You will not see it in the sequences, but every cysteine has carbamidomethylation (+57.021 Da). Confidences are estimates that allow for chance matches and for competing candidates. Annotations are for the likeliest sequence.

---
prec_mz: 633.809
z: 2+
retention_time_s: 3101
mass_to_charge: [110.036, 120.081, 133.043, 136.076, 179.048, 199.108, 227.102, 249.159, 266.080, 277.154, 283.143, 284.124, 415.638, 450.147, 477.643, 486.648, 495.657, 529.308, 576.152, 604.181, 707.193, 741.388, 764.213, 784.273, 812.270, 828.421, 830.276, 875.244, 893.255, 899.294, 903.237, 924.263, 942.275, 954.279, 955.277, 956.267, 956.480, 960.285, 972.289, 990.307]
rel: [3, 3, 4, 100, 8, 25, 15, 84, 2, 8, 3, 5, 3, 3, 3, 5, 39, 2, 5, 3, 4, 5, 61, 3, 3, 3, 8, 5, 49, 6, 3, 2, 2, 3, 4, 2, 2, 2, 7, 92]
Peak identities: 529.31 y_5 | 741.39 y_7 +PD | 828.42 y_8 +S | 956.48 y_9 +Q | 283.14 a_2 | 284.12 PDA internal | 120.08 imm F | 136.08 imm Y
Rank 1: YFQSPDASPVR, toss-up, 55%; else none of these, toss-up, 45%
Measured neutral mass: 1265.603 Da

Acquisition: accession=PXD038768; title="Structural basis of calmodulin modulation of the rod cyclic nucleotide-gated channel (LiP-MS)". Taxon: Bos taurus. Enzyme used for proteolysis: trypsin. MS/MS on Orbitrap Exploris 480, fragmentation by HCD.